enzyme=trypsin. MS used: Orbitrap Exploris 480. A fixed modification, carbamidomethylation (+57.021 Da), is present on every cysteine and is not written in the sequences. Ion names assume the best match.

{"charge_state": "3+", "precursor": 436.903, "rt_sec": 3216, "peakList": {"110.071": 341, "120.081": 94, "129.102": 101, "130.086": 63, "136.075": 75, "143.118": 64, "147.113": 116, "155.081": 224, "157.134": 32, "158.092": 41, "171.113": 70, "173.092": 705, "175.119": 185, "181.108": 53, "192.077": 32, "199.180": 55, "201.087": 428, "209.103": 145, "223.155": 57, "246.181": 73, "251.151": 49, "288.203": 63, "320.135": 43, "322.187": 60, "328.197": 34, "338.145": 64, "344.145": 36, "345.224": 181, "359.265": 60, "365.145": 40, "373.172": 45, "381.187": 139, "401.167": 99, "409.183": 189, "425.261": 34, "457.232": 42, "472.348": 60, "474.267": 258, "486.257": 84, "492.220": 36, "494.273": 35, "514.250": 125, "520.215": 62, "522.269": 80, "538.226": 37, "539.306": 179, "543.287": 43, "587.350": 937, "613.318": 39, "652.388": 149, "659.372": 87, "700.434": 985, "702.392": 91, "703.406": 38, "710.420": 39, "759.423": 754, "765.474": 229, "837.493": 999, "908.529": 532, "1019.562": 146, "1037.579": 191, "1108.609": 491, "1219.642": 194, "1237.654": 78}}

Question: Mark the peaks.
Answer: y1 +R (175.119) | y2 +L (288.203) | y3 +G (345.224) | y4 +E (474.267) | y5 +L (587.350) | y6 +I (700.434) | y7 +H (837.493) | y8 +A (908.529) | y9 +E (1037.579) | y10 +A (1108.609) | y11 +E (1237.654) | b2 +AE (201.087) | b4 +AE (401.167) | y1-NH3 (158.092) | y3-NH3 (328.197) | y9-H2O (1019.562) | y11-H2O (1219.642) | a2 (173.092) | a4 (373.172) | int(GL-CO) (143.118) | int(GL) (171.113) | int(AH-CO) (181.108) | int(AH) (209.103) | int(HI-CO) (223.155) | int(HI) (251.151) | int(EAH-H2O) (320.135) | int(AHI) (322.187) | int(EAH) (338.145) | int(AEAH) (409.183) | imm. H (110.071)

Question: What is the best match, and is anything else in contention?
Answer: AEAEAHILEGLR
Estimated confidence: near certain, 99%

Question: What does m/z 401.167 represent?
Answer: m/z 401.167 corresponds to b4, i.e. the first 4 residues (AEAE), charge 1+.